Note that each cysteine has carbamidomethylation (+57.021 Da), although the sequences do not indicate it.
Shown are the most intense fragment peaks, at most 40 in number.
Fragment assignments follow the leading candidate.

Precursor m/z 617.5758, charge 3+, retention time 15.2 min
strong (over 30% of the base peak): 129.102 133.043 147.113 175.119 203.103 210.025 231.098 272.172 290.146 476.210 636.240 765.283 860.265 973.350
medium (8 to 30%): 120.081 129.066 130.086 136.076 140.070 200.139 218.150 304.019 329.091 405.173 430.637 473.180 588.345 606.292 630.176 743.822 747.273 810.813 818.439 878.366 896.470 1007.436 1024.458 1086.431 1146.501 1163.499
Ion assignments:
| m/z | ion |
|---|---|
| 175.119 | y1 |
| 290.146 | y2 |
| 405.173 | y3 |
| 476.210 | y4 |
| 636.240 | y5 |
| 765.283 | y6 |
| 878.366 | y7 |
| 1163.499 | y10 |
| 810.813 | y13 2+ |
| 231.098 | b2 |
| 860.265 | b7 |
| 430.637 | b7 2+ |
| 973.350 | b8 |
| 1086.431 | b9 |
| 747.273 | y6-H2O |
| 203.103 | a2 |
| 133.043 | imm. C(cam) |
Putative peptide: TECCHGDLLECADDR [confident, 99%]
Molecular formula: C70H111N23O30S3
Precursor mass error: +1.4 ppm
Bond coverage: 10 of 14
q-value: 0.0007
From protein: Albumin (ALB, P02768)
Termini: one end was not made by the enzyme

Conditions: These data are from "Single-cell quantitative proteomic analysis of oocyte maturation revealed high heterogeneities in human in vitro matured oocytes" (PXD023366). Taxon: Homo sapiens. Experimental condition: material: oocyte (single cell); time: germinal vesicle stage; treatment: none (immature). Digestion was done with trypsin. Measured on Q Exactive HF (HCD).